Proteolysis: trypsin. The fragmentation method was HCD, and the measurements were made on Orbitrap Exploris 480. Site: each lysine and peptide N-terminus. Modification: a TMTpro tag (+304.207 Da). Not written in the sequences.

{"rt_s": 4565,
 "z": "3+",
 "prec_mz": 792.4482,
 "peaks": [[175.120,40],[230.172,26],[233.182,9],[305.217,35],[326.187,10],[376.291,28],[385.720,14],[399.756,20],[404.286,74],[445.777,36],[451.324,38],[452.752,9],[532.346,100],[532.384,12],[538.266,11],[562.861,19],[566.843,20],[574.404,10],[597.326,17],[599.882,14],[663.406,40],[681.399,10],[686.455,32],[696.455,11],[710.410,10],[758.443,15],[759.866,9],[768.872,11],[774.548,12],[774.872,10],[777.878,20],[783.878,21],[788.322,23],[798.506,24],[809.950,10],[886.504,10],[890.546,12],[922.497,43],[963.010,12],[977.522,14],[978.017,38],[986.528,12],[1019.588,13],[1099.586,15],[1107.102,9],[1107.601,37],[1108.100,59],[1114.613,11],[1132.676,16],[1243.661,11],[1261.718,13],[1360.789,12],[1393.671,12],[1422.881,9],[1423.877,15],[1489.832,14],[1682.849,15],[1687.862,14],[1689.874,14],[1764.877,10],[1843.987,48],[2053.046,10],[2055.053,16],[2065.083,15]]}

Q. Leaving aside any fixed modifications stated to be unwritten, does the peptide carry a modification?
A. None.

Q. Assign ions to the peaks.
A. 451.324 y1 +K, 663.406 y3 +PD, 890.546 y5 +AR, 445.777 y5^2+, 1019.588 y6 +E, 1132.676 y7 +I, 566.843 y7^2+, 1261.718 y8 +E, 1360.789 y9 +V, 1489.832 y10 +E, 1843.987 y13 +PEQ, 922.497 y13^2+, 986.528 y14^2+ +Q, 404.286 b1 +V, 532.346 b2 +Q, 758.443 b4 +PE, 886.504 b5 +Q, 1114.613 b7 +EV, 1243.661 b8 +E, 963.010 b14^2+, 977.522 y14-18^2+, 978.017 y14-17^2+, 376.291 a1, 305.217 whole tag

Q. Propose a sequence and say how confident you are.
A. VQPEQEVEIEARPDK
Match probability: 0.99

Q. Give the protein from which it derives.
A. KN motif and ankyrin repeat domain-containing protein 3 (Kank3, Q9Z1P7), residues 228 to 242.

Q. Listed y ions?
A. y1, y3, y5, y6, y7, y8, y9, y10, y13 and y14.